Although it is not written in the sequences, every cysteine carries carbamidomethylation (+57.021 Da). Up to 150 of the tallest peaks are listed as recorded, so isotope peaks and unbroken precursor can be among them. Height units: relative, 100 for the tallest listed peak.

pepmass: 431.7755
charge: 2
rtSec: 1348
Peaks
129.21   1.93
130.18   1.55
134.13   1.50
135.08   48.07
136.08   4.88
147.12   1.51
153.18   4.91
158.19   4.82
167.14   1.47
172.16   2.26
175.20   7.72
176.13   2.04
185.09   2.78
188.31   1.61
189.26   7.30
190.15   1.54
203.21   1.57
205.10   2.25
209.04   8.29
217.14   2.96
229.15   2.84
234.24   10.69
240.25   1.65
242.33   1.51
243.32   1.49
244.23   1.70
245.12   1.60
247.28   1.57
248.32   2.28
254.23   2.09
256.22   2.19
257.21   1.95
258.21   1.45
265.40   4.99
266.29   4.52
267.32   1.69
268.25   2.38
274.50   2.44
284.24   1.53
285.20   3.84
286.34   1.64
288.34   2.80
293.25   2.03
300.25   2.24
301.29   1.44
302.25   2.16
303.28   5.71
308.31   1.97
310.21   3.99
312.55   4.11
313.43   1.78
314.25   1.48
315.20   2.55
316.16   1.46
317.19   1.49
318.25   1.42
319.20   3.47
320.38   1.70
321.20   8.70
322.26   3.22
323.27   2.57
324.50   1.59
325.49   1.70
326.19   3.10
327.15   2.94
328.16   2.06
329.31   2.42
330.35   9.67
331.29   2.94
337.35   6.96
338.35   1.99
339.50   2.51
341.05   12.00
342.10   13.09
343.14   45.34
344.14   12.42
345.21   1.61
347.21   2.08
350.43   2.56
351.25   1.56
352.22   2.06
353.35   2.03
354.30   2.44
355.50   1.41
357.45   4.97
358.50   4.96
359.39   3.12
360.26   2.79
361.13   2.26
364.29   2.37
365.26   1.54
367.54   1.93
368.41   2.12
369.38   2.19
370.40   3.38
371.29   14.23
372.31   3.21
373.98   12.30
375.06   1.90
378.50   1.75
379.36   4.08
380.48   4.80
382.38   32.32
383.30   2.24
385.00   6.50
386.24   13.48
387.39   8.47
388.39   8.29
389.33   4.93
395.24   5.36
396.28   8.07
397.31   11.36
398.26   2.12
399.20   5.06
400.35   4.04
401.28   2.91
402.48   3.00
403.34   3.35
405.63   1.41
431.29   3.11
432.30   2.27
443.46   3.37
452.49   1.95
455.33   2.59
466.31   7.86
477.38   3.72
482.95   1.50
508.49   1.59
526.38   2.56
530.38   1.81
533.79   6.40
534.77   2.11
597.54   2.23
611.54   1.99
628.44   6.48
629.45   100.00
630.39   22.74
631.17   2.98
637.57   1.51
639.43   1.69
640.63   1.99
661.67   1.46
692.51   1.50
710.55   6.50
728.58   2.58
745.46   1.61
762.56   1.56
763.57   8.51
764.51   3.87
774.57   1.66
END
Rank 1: VK[+6.0201]YEALK[+6.0201], near certain, 99%
Elemental formula: C28[13C]12H67N9O11 | Monoisotopic mass: 861.5363 Da | Matched intensity: 36% | From protein: V-type proton ATPase subunit H (VMA13, P41807) | Protein positions: 461-467 | Organism: Saccharomyces cerevisiae | Stretches of unproven order: none
Matched peaks:
* 629.45 = y5
* 135.08 = y1-H2O
* 382.38 = y6 2+
* 630.39 = y5 13C
* 397.31 = b3
* 234.24 = b2
* 763.57 = y6
* 466.31 = y4
* 337.35 = y3
* 710.55 = b6
* 153.18 = y1
* 266.29 = y2
* 379.36 = b3-H2O
* 764.51 = y6 13C
* 526.38 = b4
* 369.38 = a3
* 398.26 = b3 13C

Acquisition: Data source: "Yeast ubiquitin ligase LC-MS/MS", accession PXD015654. This one is from Saccharomyces cerevisiae. The study screens for substrates of the yeast ubiquitin ligase Hrt3 (F-box subunit of the SCF complex) by combining SILAC quantitative proteomics with Hrt3 overexpression and knockout. Light- and heavy-labelled cultures are mixed, and ubiquitin conjugates or total lysates are separated by SDS-PAGE into gel slices for LC-MS/MS. Experimental condition: material: cells; medium: synthetic complete medium (SILAC light/heavy); time: early logarithmic phase. The peptides result from digestion with trypsin. These are CID spectra acquired on LTQ Orbitrap Velos. MS2 resolution: low (0.5 m/z tolerance).